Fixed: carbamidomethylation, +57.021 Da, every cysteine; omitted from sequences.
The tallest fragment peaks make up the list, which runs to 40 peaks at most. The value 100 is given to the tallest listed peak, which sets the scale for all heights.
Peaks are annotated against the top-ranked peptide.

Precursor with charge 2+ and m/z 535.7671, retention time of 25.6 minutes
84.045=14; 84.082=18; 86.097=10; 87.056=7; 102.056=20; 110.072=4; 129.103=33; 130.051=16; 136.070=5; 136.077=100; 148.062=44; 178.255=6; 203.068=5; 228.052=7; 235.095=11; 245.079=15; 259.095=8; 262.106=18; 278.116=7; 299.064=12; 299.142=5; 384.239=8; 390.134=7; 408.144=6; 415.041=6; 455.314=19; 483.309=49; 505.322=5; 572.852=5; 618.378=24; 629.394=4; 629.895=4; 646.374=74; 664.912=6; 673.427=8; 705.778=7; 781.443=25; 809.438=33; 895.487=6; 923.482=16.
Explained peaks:
mz,ion
148.062,y1+
262.106,y2+
384.239,b3+
483.309,b4+
646.374,b5+
809.438,b6+
923.482,b7+
130.051,y1-H2O+
245.079,y2-NH3+
408.144,y3-NH3+
455.314,a4+
618.378,a5+
781.443,a6+
895.487,a7+
278.116,internal YN
84.045,imm(E-H2O)
86.097,imm(L/I)
87.056,imm(N)
102.056,imm(E)
136.077,imm(Y)
Candidate: RINVYYNE [confident]
Modified residues: none
Chemical formula: C48H71N13O15
Monoisotopic mass: 1069.5193 Da
Precursor mass error: +0.4 ppm
Observed mass: 1069.520 Da

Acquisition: Source species: Homo sapiens. Sample conditions: material: cell lysate affinity pull-down; extract: anti-HA pull-down. enzyme=Glu-C. Fragmentation was carried out by HCD, with Orbitrap Fusion Lumos as the instrument.